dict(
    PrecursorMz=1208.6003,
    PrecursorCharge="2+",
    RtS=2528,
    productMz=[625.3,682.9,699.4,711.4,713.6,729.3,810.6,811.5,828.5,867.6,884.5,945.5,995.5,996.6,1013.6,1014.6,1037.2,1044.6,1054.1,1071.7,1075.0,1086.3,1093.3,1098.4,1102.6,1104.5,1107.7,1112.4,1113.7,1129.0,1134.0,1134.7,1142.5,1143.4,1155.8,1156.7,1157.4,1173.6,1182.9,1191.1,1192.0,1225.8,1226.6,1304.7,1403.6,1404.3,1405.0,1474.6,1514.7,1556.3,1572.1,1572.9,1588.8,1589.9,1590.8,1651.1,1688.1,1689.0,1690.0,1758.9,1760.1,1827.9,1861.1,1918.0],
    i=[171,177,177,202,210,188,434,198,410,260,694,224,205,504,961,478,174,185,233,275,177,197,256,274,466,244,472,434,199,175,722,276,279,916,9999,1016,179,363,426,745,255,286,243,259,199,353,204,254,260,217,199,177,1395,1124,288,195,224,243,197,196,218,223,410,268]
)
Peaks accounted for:
713.6: y7
884.5: y9 +GN
1013.6: y10 +E
1225.8: y12 +IV
1588.8: y15 +SFE
828.5: b8
1304.7: b12
1589.9: b15 +VEG
867.6: y9-NH3
995.5: y10-H2O
996.6: y10-NH3
711.4: b7-H2O
1044.6: b10-H2O
1173.6: b11-H2O
1014.6: y10 13C
1226.6: y12 13C
1590.8: b15 13C
Candidate sequences:
  TLEEGQAVSFEIVEGNRGPQAAN - fairly high, 90%
PTMs: none
Molecular formula: C102H162N30O38
Error: +8.0 ppm
Share of listed intensity explained: 25%
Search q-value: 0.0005
Protein's organism: Bacillus subtilis
Specificity: one end was not made by the enzyme
Stretches of unproven order: T1-V8, S9-E11, R17-N23

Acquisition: The analysed material came from Bacillus subtilis subsp. subtilis str. 168. Experimental condition: strain: 168 trp+; material: cells (intracellular proteins); extract: Lys-C digest; method: LTQ Orbitrap Elite, CID. Fragment ions were generated by CID. The fragment scans are low resolution (about ±0.5 m/z).